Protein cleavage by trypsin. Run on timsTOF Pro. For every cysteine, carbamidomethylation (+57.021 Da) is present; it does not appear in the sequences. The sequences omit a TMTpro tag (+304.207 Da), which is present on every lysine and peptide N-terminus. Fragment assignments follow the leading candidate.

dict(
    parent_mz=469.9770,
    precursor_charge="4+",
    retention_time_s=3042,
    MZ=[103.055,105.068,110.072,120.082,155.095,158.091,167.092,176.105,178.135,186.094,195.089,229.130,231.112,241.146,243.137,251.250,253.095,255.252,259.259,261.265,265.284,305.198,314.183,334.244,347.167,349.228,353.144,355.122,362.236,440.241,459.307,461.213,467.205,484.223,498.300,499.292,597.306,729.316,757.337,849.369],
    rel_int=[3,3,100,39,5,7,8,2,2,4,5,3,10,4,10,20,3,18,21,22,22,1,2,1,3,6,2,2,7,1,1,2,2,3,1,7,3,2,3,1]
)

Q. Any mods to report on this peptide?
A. Negative.

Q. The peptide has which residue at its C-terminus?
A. Arginine, symbol R.

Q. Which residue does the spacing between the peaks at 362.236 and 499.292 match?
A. They sit 137.056 apart, and that matches histidine (H) (residue mass 137.059).

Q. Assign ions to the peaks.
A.
- 347.167: y_3+
- 484.223: y_4+
- 597.306: y_5+
- 757.337: y_6+
- 362.236: b_1+
- 499.292: b_2+
- 314.183: b_3++
- 158.091: y_1-NH3+
- 241.146: b_2-H2O++
- 334.244: a_1+
- 110.072: imm H
- 120.082: imm F

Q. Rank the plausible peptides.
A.
  GHQFSCVCLHGDR (99%)